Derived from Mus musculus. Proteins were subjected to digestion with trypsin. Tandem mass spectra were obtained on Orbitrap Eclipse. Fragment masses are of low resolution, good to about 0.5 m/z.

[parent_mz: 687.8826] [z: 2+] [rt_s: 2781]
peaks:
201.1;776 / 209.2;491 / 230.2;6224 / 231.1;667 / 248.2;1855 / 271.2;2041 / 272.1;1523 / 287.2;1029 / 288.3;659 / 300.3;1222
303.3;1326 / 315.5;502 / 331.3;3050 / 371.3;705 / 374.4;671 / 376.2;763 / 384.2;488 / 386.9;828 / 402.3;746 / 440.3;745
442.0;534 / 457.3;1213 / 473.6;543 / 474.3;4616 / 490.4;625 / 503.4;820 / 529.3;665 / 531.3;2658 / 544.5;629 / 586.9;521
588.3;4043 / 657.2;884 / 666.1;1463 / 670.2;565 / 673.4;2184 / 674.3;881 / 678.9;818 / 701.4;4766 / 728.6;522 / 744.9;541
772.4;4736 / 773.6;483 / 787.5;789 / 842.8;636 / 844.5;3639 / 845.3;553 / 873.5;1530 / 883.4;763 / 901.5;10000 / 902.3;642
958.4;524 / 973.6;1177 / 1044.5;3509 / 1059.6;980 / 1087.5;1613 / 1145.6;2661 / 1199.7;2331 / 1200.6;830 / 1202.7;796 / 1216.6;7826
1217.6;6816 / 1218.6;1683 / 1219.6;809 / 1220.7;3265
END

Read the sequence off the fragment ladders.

The precursor, m/z 687.8826 with charge state 2+, has neutral mass 1373.751 Da.

The y-ion series, read from the C-terminus, with a start of 19.018 (water plus a proton):
y2 288.3: +269.3 = a gap that could be L/I + R
y3 474.3: +186.0 = W
y5 674.3: +200.0 = a gap that could be A + E, or L/I + S, or T + V
y6 787.5: +113.2 = L/I
y7 844.5: +57.0 = G
y8 973.6: +129.1 = E
y9 1044.5: +70.9 = A
MH+ exceeds the last y ion by 330.3, corresponding to T with the terminal +229.16

Series: b; read from: N-terminus; start: a proton (1.007):
b1 331.3: +330.3 = T with the terminal +229.16
b2 402.3: +71.0 = A
b3 531.3: +129.0 = E
b4 588.3: +57.0 = G
b5 701.4: +113.1 = L/I
b6 772.4: +71.0 = A
b7 901.5: +129.1 = E
b8 1087.5: +186.0 = W
Between the last b ion and the whole peptide (MH+ - H2O): 269.2 = a gap that could be L/I + R

These singly charged ions give only part of the sequence: [TMT6plex]-TAEGLAEW(269.3 Da). L stands for leucine or isoleucine, which have the same mass.

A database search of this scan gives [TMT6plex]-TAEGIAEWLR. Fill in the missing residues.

LR accounts for the 269.3 gap (calc. 269.185).
Calculated mass 1373.751 Da; observed 1373.751 Da.

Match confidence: 99%
Ions assigned:
- y2, 288.3
- y3, 474.3
- y5, 674.3
- y6, 787.5
- y7, 844.5
- y8, 973.6
- y9, 1044.5
- b1, 331.3
- b2, 402.3
- b3, 531.3
- b4, 588.3
- b5, 701.4
- b6, 772.4
- b7, 901.5
- b8, 1087.5
- y2-17, 271.2
- y3-17, 457.3
- b2-18, 384.2
- b7-18, 883.4
- a1, 303.3
- a2, 374.4
- a3, 503.4
- a5, 673.4
- a7, 873.5
- a8, 1059.6
- precursor-18^2, 678.9
- b6 M+1, 773.6